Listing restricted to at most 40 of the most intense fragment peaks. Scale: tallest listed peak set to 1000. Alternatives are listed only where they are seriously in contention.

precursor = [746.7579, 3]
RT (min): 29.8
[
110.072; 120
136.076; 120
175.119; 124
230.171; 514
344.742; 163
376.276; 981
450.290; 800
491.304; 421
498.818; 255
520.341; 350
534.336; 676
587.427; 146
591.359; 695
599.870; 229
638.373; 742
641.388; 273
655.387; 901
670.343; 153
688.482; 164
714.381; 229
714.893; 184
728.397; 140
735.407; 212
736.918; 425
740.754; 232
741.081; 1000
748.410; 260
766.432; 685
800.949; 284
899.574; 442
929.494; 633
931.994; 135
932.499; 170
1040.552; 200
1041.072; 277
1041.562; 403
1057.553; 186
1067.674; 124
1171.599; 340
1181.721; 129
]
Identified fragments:
y1 +K(+229.16) 376.276
y2 +D 491.304
y3 +F 638.373
y4 +Q 766.432
y5 +Y 929.494
y6 +Q 1057.553
y7 +N 1171.599
y9++ +PA 670.343
b1 +(+229.16)-K(+229.16) 587.427
b2 +T 688.482
b2++ 344.742
b4 +PN 899.574
b4++ 450.290
b5++ +P 498.818
b6++ +A 534.336
b7++ +N 591.359
b8++ +Q 655.387
b9++ +Y 736.918
b10++ +Q 800.949
b12++ +FD 931.994
parent-H2O+++ 740.754
parent-NH3+++ 741.081
Y immonium 136.076
cleaved tag 230.171
b12++ iso1 932.499
Proposed peptide: (+229.16)-K(+229.16)TPNPANQYQFDK(+229.16)
Chance of being right: 99%
Modifications: a TMT 6/10/11-plex tag on the N-terminus, a TMT 6/10/11-plex tag on K1 and a TMT 6/10/11-plex tag on K13
Chemical formula: C93[13C]12H163N22[15N]3O28
Calculated mass: 2237.2413 Da
Precursor mass error: +4.7 ppm
Protein match: THO complex subunit 5 homolog (Thoc5, Q68FX7)
Protein positions: 411-423
Neutral mass: 2237.252 Da

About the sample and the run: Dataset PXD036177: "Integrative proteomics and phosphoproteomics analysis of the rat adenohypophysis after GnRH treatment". Derived from Rattus norvegicus. Sample conditions: material: adenohypophysis; multiplexed conditions: negative control and GnRH (gonadorelin) treated. Proteins were proteolysed with trypsin. Instrument: Q Exactive HF (fragmentation by HCD).